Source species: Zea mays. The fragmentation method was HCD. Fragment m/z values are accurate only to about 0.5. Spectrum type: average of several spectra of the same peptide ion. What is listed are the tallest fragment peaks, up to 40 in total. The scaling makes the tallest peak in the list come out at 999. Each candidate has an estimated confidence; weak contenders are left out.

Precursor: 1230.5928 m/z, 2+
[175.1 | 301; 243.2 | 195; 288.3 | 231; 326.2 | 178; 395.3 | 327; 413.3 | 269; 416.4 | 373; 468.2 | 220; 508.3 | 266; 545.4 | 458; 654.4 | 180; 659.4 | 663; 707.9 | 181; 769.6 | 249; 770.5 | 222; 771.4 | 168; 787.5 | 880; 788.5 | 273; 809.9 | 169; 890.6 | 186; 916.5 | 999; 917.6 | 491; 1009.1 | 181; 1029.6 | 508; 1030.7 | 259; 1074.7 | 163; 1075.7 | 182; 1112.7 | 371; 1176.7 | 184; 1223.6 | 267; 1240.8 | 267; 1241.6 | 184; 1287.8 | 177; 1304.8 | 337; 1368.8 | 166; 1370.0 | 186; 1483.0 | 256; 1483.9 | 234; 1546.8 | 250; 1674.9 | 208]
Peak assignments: 175.1 (y1 +R), 288.3 (y2 +L), 416.4 (y3 +Q), 545.4 (y4 +E), 659.4 (y5 +N), 787.5 (y6 +Q), 916.5 (y7 +E), 1029.6 (y8 +L), 1176.7 (y9 +M(ox)), 1304.8 (y10 +Q), 1546.8 (y12 +NQ), 1674.9 (y13 +Q), 326.2 (b3-H2O), 413.3 (b4-H2O), 654.4 (b6-H2O), 769.6 (b7-NH3 or y6-H2O), 788.5 (y6 13C), 917.6 (y7 13C), 1030.7 (y8 13C)
Peptide call: ETLSLQNQNQQM(ox)LEQNEQLR
Posterior probability: 0.99
Molecular formula: C99H166N32O39S | Calculated mass: 2459.1711 Da | Bond coverage: 12 of 19 | Residues the ladder does not order: E1-N7, N9-Q10